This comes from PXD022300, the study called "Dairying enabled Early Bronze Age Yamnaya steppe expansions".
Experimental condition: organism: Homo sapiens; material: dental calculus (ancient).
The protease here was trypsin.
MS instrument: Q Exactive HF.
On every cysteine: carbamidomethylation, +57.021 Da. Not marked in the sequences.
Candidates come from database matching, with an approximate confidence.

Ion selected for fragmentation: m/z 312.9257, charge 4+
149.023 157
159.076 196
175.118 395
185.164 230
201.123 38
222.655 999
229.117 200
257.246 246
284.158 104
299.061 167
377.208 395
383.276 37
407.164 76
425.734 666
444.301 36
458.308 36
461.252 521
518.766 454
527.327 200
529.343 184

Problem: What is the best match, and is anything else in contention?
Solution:
#1 VLDAPHGDLRR - 99%

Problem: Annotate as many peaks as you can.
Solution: 222.655 -> y3^2+, 425.734 -> y7^2+, 461.252 -> y8^2+, 518.766 -> y9^2+, 175.118 -> y1, 377.208 -> y6^2+, 185.164 -> a2, 229.117 -> internal LD, 284.158 -> y7^3+, 407.164 -> internal PHGD, 201.123 -> internal LD-28, 444.301 -> y3

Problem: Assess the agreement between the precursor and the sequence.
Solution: theoretical_mz=312.9256; error=+0.2 ppm.